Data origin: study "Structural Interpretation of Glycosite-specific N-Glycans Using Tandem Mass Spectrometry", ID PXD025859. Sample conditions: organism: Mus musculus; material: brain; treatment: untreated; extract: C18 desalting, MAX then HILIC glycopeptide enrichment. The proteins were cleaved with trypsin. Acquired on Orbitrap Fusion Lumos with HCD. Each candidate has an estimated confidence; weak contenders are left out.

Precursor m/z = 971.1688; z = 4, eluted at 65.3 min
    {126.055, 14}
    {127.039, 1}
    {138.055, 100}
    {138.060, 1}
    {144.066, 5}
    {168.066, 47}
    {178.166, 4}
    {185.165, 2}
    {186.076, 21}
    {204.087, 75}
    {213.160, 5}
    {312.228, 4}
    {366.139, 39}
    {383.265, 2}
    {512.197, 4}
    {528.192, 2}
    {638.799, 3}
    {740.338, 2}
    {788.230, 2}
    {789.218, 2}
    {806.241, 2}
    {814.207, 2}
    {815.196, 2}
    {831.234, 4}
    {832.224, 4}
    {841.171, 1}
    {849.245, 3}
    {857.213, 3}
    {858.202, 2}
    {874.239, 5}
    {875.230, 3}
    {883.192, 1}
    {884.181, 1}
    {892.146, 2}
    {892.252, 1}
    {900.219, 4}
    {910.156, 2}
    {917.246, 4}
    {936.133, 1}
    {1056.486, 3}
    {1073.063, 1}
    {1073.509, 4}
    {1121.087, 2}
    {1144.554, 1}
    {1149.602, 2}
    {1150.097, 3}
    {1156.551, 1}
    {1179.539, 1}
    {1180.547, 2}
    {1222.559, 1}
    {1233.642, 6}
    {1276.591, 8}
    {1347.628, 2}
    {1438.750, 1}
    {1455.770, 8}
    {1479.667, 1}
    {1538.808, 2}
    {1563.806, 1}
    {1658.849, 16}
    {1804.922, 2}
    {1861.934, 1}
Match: VLVAPPSEEANTTK with an N-glycan of about 2426 Da, composition not settled
Assignment confidence: strong
Peaks accounted for: 1073.51 = y(10) | 1144.55 = y(11) | 213.16 = b(2) | 312.23 = b(3) | 383.27 = b(4) | 1056.49 = y(10)-NH3 | 185.17 = a(2) | 138.06 = ox HexNAc fragment | 144.07 = ox HexNAc fragment | 168.07 = ox HexNAc-2H2O | 186.08 = ox HexNAc-H2O | 204.09 = ox HexNAc | 366.14 = ox HexHexNAc | 512.20 = ox HexHexNAcFuc | 528.19 = ox Hex2HexNAc | 1455.77 = Y0 | 1658.85 = Y1 | 1804.92 = Y1+Fuc | 1861.93 = Y2